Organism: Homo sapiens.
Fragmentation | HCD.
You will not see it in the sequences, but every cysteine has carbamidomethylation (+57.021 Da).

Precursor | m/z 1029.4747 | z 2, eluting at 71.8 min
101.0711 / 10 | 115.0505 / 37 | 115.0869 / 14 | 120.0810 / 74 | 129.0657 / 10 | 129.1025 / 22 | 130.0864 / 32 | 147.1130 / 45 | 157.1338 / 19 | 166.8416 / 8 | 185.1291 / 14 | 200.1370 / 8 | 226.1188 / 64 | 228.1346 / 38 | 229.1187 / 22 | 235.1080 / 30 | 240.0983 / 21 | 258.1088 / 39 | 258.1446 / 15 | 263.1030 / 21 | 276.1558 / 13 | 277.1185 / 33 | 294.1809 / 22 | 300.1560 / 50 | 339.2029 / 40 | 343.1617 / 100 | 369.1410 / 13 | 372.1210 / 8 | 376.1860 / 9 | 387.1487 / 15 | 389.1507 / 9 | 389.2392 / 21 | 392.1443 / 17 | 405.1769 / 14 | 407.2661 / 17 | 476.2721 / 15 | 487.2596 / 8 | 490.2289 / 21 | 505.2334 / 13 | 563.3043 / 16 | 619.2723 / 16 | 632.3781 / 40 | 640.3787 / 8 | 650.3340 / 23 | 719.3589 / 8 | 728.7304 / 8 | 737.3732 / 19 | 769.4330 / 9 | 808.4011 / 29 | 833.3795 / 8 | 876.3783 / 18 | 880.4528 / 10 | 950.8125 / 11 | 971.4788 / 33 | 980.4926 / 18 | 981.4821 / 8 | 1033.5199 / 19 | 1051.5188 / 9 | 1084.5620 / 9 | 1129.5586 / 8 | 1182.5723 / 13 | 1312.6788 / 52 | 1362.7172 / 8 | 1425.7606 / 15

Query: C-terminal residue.
Lysine [K].

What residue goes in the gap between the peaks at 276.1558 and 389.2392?
The gap comes to 113.0834. The residue that fits is leucine or isoleucine (L/I), residue mass 113.0841.

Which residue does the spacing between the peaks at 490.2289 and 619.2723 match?
The difference is 129.0434, which corresponds to glutamate (E), residue mass 129.0426.

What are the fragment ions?
147.11 y1 +K; 276.16 y2 +E; 389.24 y3 +L; 476.27 y4 +S; 563.30 y5 +S; 650.33 y6 +S; 737.37 y7 +S; 808.40 y8 +A; 980.49 y10 +TA; 1051.52 y11 +A; 1182.57 y12 +M; 115.05 b1 +(+43.01)-A; 228.13 b2 +L; 343.16 b3 +D; 490.23 b4 +F; 619.27 b5 +E; 876.38 b7 +QE; 129.10 y1-H2O; 130.09 y1-NH3; 258.14 y2-H2O; 719.36 y7-H2O; 1033.52 y11-H2O; 200.14 a2; 229.12 int LD; 235.11 int DF-CO; 240.10 int EQ-H2O; 258.11 int EQ; 263.10 int DF; 277.12 int FE; 369.14 int EQE-H2O; 376.19 int LDF; 387.15 int EQE; 389.15 int QEM; 392.14 int DFE; 405.18 int FEQ; 505.23 int LDFE; 101.07 immonium Q; 120.08 immonium F

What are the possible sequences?
(+43.01)-ALDFEQEMATAASSSSLEK
ID confidence: very strong

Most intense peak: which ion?
m/z 343.1617 = b3; the first 3 residues (ALD), charge 1+.

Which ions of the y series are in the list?
y1, y2, y3, y4, y5, y6, y7, y8, y10, y11 and y12.